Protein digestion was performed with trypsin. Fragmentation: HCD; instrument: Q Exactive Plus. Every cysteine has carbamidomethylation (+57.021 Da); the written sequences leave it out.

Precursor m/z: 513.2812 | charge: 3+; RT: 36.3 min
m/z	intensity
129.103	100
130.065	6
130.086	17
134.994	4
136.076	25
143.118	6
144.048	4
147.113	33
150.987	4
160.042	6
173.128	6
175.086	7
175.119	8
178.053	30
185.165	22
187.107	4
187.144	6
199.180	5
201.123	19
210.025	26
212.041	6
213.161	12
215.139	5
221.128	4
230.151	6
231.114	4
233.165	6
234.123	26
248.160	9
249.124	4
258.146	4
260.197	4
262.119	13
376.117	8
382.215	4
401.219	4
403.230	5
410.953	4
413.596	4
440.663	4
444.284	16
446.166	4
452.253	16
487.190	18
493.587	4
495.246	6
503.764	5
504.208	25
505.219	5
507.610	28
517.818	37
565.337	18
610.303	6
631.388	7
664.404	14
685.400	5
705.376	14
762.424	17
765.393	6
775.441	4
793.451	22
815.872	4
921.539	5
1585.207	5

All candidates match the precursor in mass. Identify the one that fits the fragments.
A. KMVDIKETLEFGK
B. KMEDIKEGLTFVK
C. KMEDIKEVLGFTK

Final answer: C, KMEDIKEVLGFTK.

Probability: 99%
Peaks accounted for:
  129.103 y1-H2O
  517.818 y9++
  147.113 y1
  507.610 parent-NH3+++
  504.208 b4
  793.451 y7
  487.190 b4-NH3
  565.337 y5
  130.086 y1-NH3
  452.253 y4
  664.404 y6
  705.376 y12++
  248.160 y2
  376.117 MED internal
  230.151 y2-H2O
  921.539 y8
  775.441 y7-H2O